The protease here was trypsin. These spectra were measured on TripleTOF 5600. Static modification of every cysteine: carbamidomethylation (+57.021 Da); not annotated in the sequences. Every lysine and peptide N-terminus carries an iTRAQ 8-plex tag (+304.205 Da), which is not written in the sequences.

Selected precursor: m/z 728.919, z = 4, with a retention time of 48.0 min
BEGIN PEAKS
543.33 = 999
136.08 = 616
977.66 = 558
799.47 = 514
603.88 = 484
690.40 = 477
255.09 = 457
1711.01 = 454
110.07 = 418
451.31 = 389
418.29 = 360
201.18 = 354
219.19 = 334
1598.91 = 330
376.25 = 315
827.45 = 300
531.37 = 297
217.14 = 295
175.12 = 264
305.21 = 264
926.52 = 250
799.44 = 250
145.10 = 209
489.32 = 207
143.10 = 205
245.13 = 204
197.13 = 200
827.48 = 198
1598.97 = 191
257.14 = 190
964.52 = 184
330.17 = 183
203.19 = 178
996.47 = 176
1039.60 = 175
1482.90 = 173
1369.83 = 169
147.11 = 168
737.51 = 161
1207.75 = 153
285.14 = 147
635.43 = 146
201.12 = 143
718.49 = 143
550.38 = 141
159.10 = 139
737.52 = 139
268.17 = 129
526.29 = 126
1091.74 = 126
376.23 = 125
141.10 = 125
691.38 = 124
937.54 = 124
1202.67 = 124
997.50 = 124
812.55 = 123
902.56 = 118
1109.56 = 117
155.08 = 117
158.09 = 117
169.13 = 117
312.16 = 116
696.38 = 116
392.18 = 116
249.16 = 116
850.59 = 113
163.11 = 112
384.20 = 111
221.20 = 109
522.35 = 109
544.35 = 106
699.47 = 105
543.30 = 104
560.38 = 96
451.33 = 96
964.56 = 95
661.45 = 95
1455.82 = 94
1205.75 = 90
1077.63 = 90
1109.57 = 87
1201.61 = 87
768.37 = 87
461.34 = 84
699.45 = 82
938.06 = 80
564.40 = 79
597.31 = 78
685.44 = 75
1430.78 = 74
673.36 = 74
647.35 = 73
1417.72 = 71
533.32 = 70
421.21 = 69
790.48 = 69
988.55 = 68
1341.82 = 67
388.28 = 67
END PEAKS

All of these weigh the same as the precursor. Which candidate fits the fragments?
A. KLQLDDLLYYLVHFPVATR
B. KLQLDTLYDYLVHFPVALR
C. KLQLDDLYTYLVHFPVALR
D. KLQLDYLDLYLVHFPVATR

Candidate D.

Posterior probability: 99%
Annotated peaks: 110.07 (imm. H), 136.08 (imm. Y), 158.09 (y1-NH3), 175.12 (y1), 268.17 (int PVA), 305.21 (cleaved tag), 330.17 (y3-NH3), 384.20 (int VHF), 392.18 (int LDY), 526.29 (y5-NH3), 543.33 (y5), 603.88 (b5^2+), 673.36 (y6-NH3), 690.40 (y6), 737.52 (b1), 790.48 (b8-H2O^2+), 799.47 (b8^2+), 827.45 (y7), 850.59 (b2), 926.52 (y8), 937.54 (b10^2+), 1039.60 (y9), 1091.74 (b4), 1202.67 (y10), 1341.82 (a6), 1369.83 (b6), 1430.78 (y12), 1482.90 (b7), 1711.01 (b9)